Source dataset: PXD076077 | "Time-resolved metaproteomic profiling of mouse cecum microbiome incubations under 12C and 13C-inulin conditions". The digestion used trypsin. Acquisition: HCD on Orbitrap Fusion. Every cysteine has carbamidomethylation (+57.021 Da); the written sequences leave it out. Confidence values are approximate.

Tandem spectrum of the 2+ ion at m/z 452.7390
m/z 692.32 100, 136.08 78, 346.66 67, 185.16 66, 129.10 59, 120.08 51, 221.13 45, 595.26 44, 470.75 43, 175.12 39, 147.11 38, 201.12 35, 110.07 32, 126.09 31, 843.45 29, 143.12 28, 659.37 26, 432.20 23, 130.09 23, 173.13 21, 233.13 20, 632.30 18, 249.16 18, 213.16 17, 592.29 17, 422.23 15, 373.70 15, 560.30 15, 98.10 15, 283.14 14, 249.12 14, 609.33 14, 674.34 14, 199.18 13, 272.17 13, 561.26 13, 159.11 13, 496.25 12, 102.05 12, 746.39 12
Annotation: Y immonium 136.08 | y1 175.12 | a2 185.16 | b2 213.16 | y2 272.17 | y5++ 346.66 | y3 432.20 | y4 595.26 | y5 692.32
Hits:
  IVPYCPR (95%)
Modified residues: only the fixed ones | Elemental formula: C41H65N11O10S | Calculated monoisotopic mass: 903.4637 Da | Precursor error: -0.2 ppm | Backbone bonds with an ion: 5 of 6 | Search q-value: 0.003 | Neutral mass: 903.463 Da | Order taken from the database: I1-V2